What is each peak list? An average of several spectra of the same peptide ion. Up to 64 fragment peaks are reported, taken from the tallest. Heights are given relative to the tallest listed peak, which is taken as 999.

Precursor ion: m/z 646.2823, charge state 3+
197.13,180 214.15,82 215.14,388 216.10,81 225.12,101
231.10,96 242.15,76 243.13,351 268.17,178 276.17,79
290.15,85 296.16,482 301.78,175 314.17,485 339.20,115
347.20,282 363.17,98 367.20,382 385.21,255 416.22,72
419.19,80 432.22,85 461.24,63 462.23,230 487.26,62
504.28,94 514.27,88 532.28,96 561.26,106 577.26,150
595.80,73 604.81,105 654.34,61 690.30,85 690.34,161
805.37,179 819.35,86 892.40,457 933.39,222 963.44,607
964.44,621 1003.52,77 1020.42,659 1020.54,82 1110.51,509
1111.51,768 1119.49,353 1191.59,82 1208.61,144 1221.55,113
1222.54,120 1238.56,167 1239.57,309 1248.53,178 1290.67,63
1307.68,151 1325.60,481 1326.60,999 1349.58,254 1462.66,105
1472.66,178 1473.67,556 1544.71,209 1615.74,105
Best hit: ELAAFS[Phospho]QFASDLDDATR
Est. probability: 0.99
Chemical formula: C80H122N21O33P
Monoisotopic mass: 1935.8252 Da
Share of listed intensity explained: 45%
Cleavages seen: 14 of 16
Protein: ATP synthase subunit alpha (atpA, P0ABB0)
Protein positions: 402-418
Taxon: Escherichia coli
Order taken from the database: E1-L2, T16-R17
Annotation: 215.14 -> a2 | 225.12 -> b2-H2O | 243.13 -> b2 | 276.17 -> y2 | 290.15 -> int(AAF) | 296.16 -> b3-H2O | 314.17 -> b3 | 347.20 -> y3 | 367.20 -> b4-H2O | 385.21 -> b4 | 462.23 -> y4 | 504.28 -> a5 | 514.27 -> b5-H2O | 532.28 -> b5 | 577.26 -> y5 | 690.34 -> y6 | 805.37 -> y7 | 892.40 -> y8 | 963.44 -> y9 | 964.44 -> y9 13C | 1110.51 -> y10 | 1221.55 -> y11-NH3 | 1222.54 -> y11-NH3 13C | 1238.56 -> y11

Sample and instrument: Sample species: Escherichia coli. Method used for fragmentation: HCD.